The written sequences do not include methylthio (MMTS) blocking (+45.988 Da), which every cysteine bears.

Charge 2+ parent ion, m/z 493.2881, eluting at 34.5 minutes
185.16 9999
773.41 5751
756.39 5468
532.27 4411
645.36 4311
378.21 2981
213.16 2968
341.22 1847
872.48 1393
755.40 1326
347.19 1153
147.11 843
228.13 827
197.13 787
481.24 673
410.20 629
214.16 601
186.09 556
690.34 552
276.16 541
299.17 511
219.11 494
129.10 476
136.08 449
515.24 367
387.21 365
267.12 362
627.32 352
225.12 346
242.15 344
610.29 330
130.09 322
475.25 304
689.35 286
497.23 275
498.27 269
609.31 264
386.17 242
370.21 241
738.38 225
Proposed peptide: LVQLGQAEK (secure)
PTMs: none
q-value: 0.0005
Order not fixed by the main ion series: none
Assigned peaks: y1 at 147.11; y2 at 276.16; y3 at 347.19; y4 at 475.25; y5 at 532.27; y6 at 645.36; y7 at 773.41; y7++ at 387.21; y8 at 872.48; b2 at 213.16; b3 at 341.22; y1-H2O at 129.10; y1-NH3 at 130.09; y5-NH3 at 515.24; y7-H2O at 755.40; y7-NH3 at 756.39; y7-H2O++ at 378.21; a2 at 185.16; internal-GQ at 186.09; internal-QL-CO at 214.16; internal-VQ at 228.13; internal-QL at 242.15; internal-QLG at 299.17; internal-LGQA at 370.21; internal-GQAE at 386.17

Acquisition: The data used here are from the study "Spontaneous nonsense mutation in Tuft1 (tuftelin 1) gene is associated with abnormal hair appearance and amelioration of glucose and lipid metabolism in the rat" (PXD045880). The biological material was derived from Rattus norvegicus. Experimental condition: strain: BXH6 recombinant inbred; material: liver; genotype: Tuft1 nonsense mutant. Proteolysis was carried out with trypsin. Instrument: Orbitrap Exploris 480, HCD.